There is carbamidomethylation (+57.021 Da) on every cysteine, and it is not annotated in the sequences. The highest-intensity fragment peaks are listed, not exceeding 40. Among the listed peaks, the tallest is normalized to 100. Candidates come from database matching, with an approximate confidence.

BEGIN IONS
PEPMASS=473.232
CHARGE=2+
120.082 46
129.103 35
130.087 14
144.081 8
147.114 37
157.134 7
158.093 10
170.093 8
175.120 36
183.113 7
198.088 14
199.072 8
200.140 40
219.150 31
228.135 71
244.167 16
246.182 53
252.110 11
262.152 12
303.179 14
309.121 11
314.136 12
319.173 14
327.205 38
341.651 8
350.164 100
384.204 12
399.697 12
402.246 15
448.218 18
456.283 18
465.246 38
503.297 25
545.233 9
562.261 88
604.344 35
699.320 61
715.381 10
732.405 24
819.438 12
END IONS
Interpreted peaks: 175.120 y1+ +R, 319.173 y3+ +SG, 448.218 y4+ +E, 562.261 y5+ +N, 699.320 y6+ +H, 350.164 y6++, 399.697 y7++ +V, 384.204 b3+ +FVH, 158.093 y1-NH3+, 545.233 y5-NH3+, 341.651 y6-NH3++, 219.150 a2+, 252.110 int. HN, 120.082 immonium F
Suggested sequence: FVHNESGR (prob. 0.99)
Formula: C40H60N14O13
Matched intensity: 44%
Measured neutral mass: 944.449 Da
Stretches of unproven order: S6-G7

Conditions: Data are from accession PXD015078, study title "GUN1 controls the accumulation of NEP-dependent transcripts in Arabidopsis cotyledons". Source species: Arabidopsis thaliana. Soluble protein extracts from 6-day-old seedlings grown on plates with or without the plastid translation inhibitor lincomycin were analysed by DDA proteomics to find chloroplast transit peptide fragments. Wild type and gun1 mutants were compared; the runs here are wild type (Col-0) only. Recorded for this sample: strain: Col-0; genotype: wild type; material: seedlings (cotyledons); treatment: none (no lincomycin); time: 6 days after sowing; extract: soluble protein fraction. Cleaved with trypsin. Measured on Q Exactive.